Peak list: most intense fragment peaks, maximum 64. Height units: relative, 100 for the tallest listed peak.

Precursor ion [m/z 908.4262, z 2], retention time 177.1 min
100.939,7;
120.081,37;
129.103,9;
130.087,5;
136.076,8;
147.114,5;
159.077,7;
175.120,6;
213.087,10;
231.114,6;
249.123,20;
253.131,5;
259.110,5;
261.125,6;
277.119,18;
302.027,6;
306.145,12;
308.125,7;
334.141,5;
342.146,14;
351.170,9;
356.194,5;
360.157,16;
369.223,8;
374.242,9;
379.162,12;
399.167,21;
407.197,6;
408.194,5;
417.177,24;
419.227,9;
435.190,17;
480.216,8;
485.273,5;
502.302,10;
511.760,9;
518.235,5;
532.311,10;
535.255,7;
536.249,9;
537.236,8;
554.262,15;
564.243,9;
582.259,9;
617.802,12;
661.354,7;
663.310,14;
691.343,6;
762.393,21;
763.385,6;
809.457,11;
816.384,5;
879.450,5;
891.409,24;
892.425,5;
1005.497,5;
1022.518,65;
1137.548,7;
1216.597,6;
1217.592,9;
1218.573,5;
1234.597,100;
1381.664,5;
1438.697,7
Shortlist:
1) EFTGFPDPYTELNTGK (99%)
Calculated monoisotopic mass: 1814.8363 Da; Backbone bonds with an ion: 11 of 15; From protein: Dysferlin (DYSF, O75923); Protein positions: 531-546; Neutral mass: 1814.838 Da; Stretches of unproven order: E1-F2, P8-Y9, N13-G15
Fragment annotation: 147.114 = y1 +K | 419.227 = y4 +NTG | 532.311 = y5 +L | 661.354 = y6 +E | 762.393 = y7 +T | 1022.518 = y9 +PY | 511.760 = y9^2 | 1137.548 = y10 +D | 1234.597 = y11 +P | 617.802 = y11^2 | 1381.664 = y12 +F | 691.343 = y12^2 | 1438.697 = y13 +G | 277.119 = b2 +EF | 435.190 = b4 +TG | 582.259 = b5 +F | 129.103 = y1-18 | 130.087 = y1-17 | 1005.497 = y9-17 | 1216.597 = y11-18 | 259.110 = b2-18 | 360.157 = b3-18 | 417.177 = b4-18 | 564.243 = b5-18 | 249.123 = a2 | 554.262 = a5 | 159.077 = int TG | 213.087 = int PD | 261.125 = int PY | 306.145 = int FTG | 120.081 = F immonium | 136.076 = Y immonium

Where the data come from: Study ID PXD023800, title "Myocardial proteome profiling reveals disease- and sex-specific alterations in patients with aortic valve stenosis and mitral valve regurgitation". Organism of origin: Homo sapiens. Left ventricular myocardial biopsies from patients with aortic valve stenosis, mitral valve regurgitation and healthy donor hearts were profiled by label-free proteomics to find disease- and sex-specific protein changes. Individual samples were measured on an Orbitrap Fusion, and a pooled reference peptide mix from all groups was measured on a Q Exactive HF-X. The sample: run type: pooled QC; method: Q Exactive HF-X, label-free data-dependent acquisition, unfractionated. The digest was prepared with trypsin. The experiment used HCD for fragmentation.